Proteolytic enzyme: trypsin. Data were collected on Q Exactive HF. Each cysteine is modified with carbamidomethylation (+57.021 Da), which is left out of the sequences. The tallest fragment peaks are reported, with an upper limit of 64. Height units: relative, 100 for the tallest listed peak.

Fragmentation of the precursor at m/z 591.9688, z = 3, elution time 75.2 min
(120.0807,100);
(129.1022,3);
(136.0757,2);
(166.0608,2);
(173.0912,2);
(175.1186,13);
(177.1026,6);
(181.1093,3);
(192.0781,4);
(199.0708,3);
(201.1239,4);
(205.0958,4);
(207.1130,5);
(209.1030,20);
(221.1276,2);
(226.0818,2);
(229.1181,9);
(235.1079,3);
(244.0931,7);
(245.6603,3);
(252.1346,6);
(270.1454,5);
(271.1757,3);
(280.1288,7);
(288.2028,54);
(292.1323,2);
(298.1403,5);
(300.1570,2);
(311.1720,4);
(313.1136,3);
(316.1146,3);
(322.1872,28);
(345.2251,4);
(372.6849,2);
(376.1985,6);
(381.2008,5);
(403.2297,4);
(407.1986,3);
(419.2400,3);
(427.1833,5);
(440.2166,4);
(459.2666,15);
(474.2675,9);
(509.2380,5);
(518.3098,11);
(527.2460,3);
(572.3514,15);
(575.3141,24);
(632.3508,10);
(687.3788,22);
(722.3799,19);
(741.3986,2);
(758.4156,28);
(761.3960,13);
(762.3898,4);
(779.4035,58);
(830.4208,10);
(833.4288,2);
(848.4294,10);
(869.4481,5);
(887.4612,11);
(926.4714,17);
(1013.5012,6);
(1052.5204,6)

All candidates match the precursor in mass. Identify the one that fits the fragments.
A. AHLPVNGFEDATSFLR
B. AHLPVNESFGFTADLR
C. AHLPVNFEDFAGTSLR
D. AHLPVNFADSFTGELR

B (AHLPVNESFGFTADLR).

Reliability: 0.99
What each peak is: Imm-F 120.0807, internal-TA 173.0912, y1+ 175.1186, internal-FG-CO 177.1026, a2+ 181.1093, internal-DL-CO 201.1239, internal-FG 205.0958, internal-SF-CO 207.1130, b2+ 209.1030, internal-NE-H2O 226.0818, internal-DL 229.1181, internal-SF 235.1079, internal-NE 244.0931, y2-NH3+ 271.1757, y2+ 288.2028, internal-ADL 300.1570, internal-PVN 311.1720, b3+ 322.1872, b7-NH3++ 372.6849, b7++ 381.2008, y3+ 403.2297, b4+ 419.2400, internal-PVNE 440.2166, y4+ 474.2675, b5+ 518.3098, internal-PVNES 527.2460, y5+ 575.3141, b6+ 632.3508, y6+ 722.3799, b7+ 761.3960, y7+ 779.4035, b8-H2O+ 830.4208, b8+ 848.4294, y8+ 926.4714, y9+ 1013.5012, b10+ 1052.5204